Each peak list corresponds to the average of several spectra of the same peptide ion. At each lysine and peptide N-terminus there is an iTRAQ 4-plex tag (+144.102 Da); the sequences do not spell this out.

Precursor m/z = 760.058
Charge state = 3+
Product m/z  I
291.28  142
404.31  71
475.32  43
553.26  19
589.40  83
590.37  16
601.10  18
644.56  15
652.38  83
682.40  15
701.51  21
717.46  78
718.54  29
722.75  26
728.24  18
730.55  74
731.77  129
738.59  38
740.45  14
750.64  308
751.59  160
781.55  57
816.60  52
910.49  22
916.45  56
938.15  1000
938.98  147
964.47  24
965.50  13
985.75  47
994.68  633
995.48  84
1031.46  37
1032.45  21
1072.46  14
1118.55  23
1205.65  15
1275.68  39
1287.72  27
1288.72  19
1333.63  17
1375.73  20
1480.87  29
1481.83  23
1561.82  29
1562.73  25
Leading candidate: GFGFVTYDSSQEVQNAIK (0.90)
Elemental formula: C97[13C]6H156N24[15N]2O32
Theoretical neutral mass: 2277.1521 Da
Protein: RNA-binding protein CP29B, chloroplastic (CP29B, Q9ZUU4)
Residues the ladder does not order: G1-F4, T6-Y7
Marked peaks:
ion	m/z
y1	291.28
y2	404.31
y3	475.32
b4	553.26
y4	589.40
y4 M+1	590.37
b5	652.38
y5	717.46
y5 M+1	718.54
b12-H2O^2	722.75
b12^2	731.77
b13^2	781.55
y6	816.60
b7	916.45
b16^2	938.15
b17^2	994.68
b8	1031.46
b8 M+1	1032.45
b9	1118.55
b10	1205.65
b11	1333.63
b13	1561.82
b13 M+1	1562.73

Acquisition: The sample was obtained from Arabidopsis thaliana. Note that fragmentation was by CID. Fragment tolerance: 0.5 m/z.